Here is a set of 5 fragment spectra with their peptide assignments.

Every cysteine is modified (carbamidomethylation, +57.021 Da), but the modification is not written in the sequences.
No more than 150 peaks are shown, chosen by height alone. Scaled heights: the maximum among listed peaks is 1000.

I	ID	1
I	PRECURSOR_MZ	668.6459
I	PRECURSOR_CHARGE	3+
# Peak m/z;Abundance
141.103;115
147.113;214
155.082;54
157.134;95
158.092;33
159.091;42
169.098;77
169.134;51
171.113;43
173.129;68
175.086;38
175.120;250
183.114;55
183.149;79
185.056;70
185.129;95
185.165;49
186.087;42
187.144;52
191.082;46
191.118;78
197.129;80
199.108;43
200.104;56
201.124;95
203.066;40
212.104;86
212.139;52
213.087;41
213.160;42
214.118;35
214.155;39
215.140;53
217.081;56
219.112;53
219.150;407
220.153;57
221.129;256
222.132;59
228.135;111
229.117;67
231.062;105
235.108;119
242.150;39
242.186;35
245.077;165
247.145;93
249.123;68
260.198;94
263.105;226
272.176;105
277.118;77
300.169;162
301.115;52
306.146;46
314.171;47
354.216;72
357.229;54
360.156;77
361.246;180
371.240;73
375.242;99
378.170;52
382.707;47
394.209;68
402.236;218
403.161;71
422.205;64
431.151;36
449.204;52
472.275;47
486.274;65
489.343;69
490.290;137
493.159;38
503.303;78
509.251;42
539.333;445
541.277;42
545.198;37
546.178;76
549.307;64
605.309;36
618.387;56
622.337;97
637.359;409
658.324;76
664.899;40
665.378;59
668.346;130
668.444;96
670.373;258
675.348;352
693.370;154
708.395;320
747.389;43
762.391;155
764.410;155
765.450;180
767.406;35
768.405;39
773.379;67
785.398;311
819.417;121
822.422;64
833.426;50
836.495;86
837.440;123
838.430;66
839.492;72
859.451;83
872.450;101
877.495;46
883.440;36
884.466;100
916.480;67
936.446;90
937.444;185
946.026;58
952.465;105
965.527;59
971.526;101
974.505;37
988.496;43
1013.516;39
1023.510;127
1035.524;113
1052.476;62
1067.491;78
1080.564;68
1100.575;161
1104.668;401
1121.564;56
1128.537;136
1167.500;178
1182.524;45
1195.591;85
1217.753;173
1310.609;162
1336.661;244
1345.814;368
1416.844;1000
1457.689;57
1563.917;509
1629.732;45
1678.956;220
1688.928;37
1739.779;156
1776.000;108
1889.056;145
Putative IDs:
1) FVQGDFDDDEAFETLKK (prob. 0.90)
Ions assigned:
147.113,y1
489.343,y4
618.387,y5
765.450,y6
836.495,y7
965.527,y8
1080.564,y9
1195.591,y10
1310.609,y11
1457.689,y12
1629.732,y14
247.145,b2
1739.779,y15-H2O
219.150,a2
220.153,a2 M+1

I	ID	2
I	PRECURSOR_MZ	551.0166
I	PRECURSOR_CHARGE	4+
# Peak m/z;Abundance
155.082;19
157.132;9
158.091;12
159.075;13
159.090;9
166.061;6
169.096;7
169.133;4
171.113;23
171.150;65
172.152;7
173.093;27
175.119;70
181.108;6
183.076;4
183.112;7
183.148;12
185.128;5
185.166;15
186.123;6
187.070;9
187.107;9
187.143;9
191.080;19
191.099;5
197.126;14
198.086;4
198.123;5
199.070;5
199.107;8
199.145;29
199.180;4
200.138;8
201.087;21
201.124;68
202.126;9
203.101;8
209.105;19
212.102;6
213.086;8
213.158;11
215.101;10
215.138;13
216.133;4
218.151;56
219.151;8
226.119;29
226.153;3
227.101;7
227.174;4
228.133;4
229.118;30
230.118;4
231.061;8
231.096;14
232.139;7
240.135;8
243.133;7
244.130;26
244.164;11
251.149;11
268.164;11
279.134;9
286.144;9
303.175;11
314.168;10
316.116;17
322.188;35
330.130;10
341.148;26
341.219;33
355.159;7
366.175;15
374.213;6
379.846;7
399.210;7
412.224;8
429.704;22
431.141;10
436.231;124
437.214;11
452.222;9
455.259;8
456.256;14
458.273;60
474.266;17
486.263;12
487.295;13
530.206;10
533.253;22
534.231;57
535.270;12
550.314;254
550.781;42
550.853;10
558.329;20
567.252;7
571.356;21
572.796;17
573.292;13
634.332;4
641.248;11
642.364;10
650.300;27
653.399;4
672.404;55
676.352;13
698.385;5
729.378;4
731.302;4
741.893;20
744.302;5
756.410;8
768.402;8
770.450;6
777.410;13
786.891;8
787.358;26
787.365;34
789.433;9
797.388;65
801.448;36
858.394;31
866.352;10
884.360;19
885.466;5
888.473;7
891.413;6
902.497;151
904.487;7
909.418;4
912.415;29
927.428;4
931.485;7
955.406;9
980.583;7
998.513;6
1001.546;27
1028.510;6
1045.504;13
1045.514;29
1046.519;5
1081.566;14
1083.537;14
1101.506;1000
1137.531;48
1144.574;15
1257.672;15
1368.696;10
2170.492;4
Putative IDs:
1) AEDDVVDAEIVDDEKPKDAK (prob. 0.90)
Ions assigned:
218.151,y2
558.329,y5
1045.514,y9
1144.574,y10
572.796,y10^2
1257.672,y11
729.378,y13^2
786.891,y14^2
201.087,b2
316.116,b3
431.141,b4
530.206,b5
744.302,b7
200.138,y2-H2O
201.124,y2-NH3
1368.696,y12-H2O
183.076,b2-H2O
173.093,a2
202.126,y2-NH3 M+1
219.151,y2 M+1
1046.519,y9 M+1

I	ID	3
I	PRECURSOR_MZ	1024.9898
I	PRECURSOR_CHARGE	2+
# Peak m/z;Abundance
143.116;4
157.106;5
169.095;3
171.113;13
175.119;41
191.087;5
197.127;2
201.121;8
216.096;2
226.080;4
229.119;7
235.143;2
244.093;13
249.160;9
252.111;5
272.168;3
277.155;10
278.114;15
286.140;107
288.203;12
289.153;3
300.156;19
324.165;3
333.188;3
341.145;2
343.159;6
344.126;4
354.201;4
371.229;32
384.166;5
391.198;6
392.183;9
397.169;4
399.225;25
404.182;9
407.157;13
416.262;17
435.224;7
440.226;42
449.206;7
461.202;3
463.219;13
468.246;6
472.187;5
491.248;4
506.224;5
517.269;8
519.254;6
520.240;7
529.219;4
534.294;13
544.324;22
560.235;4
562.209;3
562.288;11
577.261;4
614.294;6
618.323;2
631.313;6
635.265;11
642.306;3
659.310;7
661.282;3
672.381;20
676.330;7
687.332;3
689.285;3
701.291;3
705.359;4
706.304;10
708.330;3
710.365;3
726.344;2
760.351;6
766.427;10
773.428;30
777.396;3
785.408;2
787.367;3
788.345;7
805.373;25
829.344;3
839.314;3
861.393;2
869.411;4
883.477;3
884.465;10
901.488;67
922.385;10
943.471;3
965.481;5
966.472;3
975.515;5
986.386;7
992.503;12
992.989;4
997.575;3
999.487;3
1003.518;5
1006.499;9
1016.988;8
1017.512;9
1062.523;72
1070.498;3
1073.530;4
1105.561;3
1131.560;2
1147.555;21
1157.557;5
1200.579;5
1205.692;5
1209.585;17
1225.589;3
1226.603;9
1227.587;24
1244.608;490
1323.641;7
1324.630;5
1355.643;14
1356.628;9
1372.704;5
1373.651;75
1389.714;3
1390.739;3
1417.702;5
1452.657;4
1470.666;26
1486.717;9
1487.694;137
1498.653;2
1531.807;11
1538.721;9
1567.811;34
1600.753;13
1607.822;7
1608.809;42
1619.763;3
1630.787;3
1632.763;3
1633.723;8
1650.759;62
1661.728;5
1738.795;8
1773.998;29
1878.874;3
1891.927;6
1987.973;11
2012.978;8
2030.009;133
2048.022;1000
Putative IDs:
1) VADLYNEPMDQTQQQLR (prob. 0.99)
Ions assigned:
175.119,y1
288.203,y2
416.262,y3
544.324,y4
672.381,y5
773.428,y6
901.488,y7
1147.555,y9
1244.608,y10
1373.651,y11
687.332,y11^2
1487.694,y12
1650.759,y13
1878.874,y15
171.113,b2
286.140,b3
399.225,b4
562.288,b5
676.330,b6
805.373,b7
1633.723,b14
883.477,y7-H2O
884.465,y7-NH3
999.487,y8-NH3
1226.603,y10-H2O
1227.587,y10-NH3
614.294,y10-NH3^2
1355.643,y11-H2O
1356.628,y11-NH3
1470.666,y12-NH3
659.310,b6-NH3
787.367,b7-H2O
788.345,b7-NH3
143.116,a2
371.229,a4
534.294,a5
216.096,int NE-CO
229.119,int DL
244.093,int NE
249.160,int LY-CO
277.155,int LY
278.114,int YN
300.156,int ADL
341.145,int NEP
344.126,int PMD
391.198,int LYN
392.183,int DLY
407.157,int YNE
463.219,int ADLY
472.187,int NEPM
506.224,int DLYN
520.240,int LYNE
701.291,int PMDQTQ

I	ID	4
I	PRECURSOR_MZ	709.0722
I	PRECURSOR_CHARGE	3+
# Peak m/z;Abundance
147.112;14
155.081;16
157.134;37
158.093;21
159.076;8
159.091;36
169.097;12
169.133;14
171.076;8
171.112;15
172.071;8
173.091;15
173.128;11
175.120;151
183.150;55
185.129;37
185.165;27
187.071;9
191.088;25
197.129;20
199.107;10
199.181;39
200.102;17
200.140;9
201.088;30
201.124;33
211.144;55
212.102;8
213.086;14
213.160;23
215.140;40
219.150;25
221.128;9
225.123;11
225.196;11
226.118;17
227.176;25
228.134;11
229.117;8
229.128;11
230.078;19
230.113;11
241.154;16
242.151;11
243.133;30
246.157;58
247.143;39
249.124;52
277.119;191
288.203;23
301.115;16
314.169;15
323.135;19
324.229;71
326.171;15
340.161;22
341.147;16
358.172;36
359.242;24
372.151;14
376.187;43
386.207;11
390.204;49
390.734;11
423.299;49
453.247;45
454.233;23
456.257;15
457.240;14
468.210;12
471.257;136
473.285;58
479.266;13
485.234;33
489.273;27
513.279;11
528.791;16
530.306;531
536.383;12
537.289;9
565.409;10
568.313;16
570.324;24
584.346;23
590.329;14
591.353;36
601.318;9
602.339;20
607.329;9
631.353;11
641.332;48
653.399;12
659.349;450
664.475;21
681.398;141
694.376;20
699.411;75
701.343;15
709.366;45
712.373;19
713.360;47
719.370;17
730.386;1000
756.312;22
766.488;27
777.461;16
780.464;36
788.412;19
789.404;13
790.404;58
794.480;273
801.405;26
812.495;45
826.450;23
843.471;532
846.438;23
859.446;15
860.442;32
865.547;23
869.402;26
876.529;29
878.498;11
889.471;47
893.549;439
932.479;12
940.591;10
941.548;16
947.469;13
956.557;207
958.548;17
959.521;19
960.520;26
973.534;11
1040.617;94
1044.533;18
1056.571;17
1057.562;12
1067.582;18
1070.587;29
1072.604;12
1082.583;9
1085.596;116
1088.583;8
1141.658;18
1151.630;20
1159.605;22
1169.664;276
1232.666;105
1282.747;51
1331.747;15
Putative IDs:
1) DNKLPILVFELLAEGNIAR (prob. 0.99)
Ions assigned:
175.120,y1
246.157,y2
359.242,y3
473.285,y4
530.306,y5
659.349,y6
730.386,y7
843.471,y8
956.557,y9
1085.596,y10
1232.666,y11
1331.747,y12
230.078,b2
358.172,b3
471.257,b4
568.313,b5
681.398,b6
794.480,b7
893.549,b8
1040.617,b9
1169.664,b10
1282.747,b11
158.093,y1-NH3
229.128,y2-NH3
456.257,y4-NH3
513.279,y5-NH3
712.373,y7-H2O
713.360,y7-NH3
826.450,y8-NH3
1067.582,y10-H2O
340.161,b3-H2O
341.147,b3-NH3
171.076,b3-NH3^2
453.247,b4-H2O
454.233,b4-NH3
777.461,b7-NH3
876.529,b8-NH3
653.399,a6
766.488,a7
865.547,a8
1141.658,a10
157.134,int LA-CO
159.076,int EG-CO
172.071,int GN
173.091,int AE-CO
183.150,int LP-CO
185.129,int LA
185.165,int LV-CO
187.071,int EG
199.181,int IL-CO
200.140,int NI-CO
201.088,int AE
211.144,int LP
213.160,int LV
215.140,int EL-CO
219.150,int VF-CO
225.123,int EL-H2O
227.176,int IL
228.134,int NI
243.133,int EL
247.143,int VF
249.124,int FE-CO
277.119,int FE
301.115,int EGN
314.169,int LAE
324.229,int LPI
372.151,int AEGN
376.187,int VFE
390.204,int FEL
423.299,int PILV
489.273,int LVFE
699.411,int PILVFE

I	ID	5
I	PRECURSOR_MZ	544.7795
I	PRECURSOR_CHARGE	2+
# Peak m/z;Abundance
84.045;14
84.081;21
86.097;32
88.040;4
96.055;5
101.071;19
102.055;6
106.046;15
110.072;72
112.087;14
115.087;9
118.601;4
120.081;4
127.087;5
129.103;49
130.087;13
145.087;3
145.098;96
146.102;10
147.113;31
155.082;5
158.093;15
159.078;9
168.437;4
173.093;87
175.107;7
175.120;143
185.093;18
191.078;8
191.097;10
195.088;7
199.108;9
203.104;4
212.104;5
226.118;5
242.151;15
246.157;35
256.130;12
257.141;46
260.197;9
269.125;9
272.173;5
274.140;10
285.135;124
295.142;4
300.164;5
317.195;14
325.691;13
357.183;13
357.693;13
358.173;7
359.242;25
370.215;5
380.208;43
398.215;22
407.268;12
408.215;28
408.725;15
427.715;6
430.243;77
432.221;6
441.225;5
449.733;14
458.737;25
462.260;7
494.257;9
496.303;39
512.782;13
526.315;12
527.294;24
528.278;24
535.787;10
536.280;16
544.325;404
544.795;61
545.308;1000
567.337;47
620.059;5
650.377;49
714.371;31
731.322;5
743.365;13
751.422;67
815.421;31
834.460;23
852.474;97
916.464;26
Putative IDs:
1) TATTM(+15.99)AHLAR (prob. 0.99)
Ions assigned:
175.120,y1
246.157,y2
359.242,y3
496.303,y4
567.337,y5
714.371,y6
357.693,y6^2
815.421,y7
408.215,y7^2
916.464,y8
458.737,y8^2
494.257,y9^2
173.093,b2
274.140,b3
158.093,y1-NH3
650.377,y6-CH4SO
325.691,y6-CH4SO^2
751.422,y7-CH4SO
852.474,y8-CH4SO
449.733,y8-H2O^2
462.260,y9-CH4SO^2
155.082,b2-H2O
256.130,b3-H2O
357.183,b4-H2O
145.098,a2
512.782,prec-CH4SO^2
175.107,int TT-CO
185.093,int TT-H2O
203.104,int TT
86.097,immonium L/I
110.072,immonium H
112.087,immonium R-NH3
146.102,a2 M+1

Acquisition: Taxon: Streptomyces rimosus subsp. rimosus. Protease: trypsin. Recorded on Q Exactive HF. Charge deconvolution was applied to those fragments whose charge was readable.